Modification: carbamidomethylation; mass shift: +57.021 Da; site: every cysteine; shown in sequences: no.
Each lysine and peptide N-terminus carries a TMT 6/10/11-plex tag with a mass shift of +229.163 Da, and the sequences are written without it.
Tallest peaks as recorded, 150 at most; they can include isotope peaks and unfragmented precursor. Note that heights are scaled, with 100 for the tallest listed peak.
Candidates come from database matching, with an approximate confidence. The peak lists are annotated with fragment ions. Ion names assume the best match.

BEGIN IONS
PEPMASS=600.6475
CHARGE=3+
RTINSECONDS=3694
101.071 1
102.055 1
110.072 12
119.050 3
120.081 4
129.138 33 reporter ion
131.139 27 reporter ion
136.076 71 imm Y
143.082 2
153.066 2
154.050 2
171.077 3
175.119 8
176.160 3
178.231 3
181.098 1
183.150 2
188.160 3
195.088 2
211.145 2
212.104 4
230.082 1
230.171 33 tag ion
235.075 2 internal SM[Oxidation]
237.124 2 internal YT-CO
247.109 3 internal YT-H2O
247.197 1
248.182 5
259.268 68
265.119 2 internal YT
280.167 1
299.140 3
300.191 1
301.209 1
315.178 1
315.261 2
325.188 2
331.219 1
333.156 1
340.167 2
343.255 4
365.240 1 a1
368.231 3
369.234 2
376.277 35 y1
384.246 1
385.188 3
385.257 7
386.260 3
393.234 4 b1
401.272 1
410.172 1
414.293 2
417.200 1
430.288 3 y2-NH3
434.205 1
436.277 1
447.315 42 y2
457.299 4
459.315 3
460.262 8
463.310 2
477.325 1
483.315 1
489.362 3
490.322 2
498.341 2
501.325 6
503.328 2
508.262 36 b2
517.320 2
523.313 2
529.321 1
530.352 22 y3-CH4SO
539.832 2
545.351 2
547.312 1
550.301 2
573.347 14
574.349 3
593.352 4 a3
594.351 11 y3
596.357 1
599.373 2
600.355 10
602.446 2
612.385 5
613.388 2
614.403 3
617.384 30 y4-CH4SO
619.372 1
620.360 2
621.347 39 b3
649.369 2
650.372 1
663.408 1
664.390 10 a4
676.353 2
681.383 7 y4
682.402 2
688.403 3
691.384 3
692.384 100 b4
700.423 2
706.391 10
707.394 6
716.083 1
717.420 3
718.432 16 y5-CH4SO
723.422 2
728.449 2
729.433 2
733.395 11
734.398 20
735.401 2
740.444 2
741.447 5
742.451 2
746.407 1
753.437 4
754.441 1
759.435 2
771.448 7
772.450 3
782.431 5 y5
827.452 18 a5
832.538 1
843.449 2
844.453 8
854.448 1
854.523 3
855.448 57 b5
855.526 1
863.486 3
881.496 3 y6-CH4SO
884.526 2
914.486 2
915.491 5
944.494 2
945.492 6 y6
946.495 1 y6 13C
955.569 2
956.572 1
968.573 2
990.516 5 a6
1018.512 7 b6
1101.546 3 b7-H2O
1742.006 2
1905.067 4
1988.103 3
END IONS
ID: YDLAYYTSM[Oxidation]AK
Posterior probability: 0.99
Alternatives: none
Error: -0.6 ppm | Explained intensity: 60% | Bonds covered: 10 of 10 | Organism: Bacillus subtilis | Neutral mass: 1798.921 Da
Further peaks fit a co-eluting peptide: LSSTDPNLQNIPIR, 3+, precursor 599.67. Ions: y1 175.119, y3 385.257, y4 498.341, b3 517.320, y5 612.385, b5 733.395, y6 740.444, b7 944.494

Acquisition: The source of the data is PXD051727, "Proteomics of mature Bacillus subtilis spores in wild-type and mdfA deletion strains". The analysed material came from Bacillus subtilis PY79. The sample was digested using trypsin. Instrument for these spectra: Orbitrap Fusion.